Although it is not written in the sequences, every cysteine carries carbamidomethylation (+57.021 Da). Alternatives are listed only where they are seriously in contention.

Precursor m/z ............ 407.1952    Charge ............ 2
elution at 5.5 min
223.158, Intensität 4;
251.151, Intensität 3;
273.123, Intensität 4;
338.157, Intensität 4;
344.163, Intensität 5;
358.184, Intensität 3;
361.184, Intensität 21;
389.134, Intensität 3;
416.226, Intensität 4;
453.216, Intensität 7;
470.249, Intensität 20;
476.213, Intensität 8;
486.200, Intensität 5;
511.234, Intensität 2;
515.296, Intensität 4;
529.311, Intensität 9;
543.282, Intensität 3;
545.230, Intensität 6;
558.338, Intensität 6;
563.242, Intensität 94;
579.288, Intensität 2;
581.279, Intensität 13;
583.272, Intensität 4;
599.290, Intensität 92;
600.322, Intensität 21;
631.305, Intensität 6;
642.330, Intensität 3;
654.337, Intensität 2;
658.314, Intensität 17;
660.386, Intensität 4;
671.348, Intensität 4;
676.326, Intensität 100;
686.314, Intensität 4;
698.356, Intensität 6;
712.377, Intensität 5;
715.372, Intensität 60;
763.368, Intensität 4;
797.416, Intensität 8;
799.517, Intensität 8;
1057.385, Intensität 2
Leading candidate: HLSDADR
Conf.: 0.99
PTMs: none
Formula: C32H52N12O13
Calculated mass: 812.3777 Da
Source protein: Rho guanine nucleotide exchange factor TIAM2 (Tiam2, Q6ZPF3)
Protein positions: 1114-1120
Species: Mus musculus
Fragment assignments:
a2	223.158
b2	251.151
y2-NH3	273.123
y3-NH3	344.163
y3	361.184
internal-SDAD	389.134
b4	453.216
y4	476.213
y5-H2O	545.230
y5	563.242
y6-H2O	658.314
y6	676.326

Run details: Biological source: Mus musculus. Conditions of this sample: extract: BONCAT-labelled protein enrichment (DBCO beads). Enzymatic digestion was performed using trypsin. Mass spectrometer used: timsTOF Pro.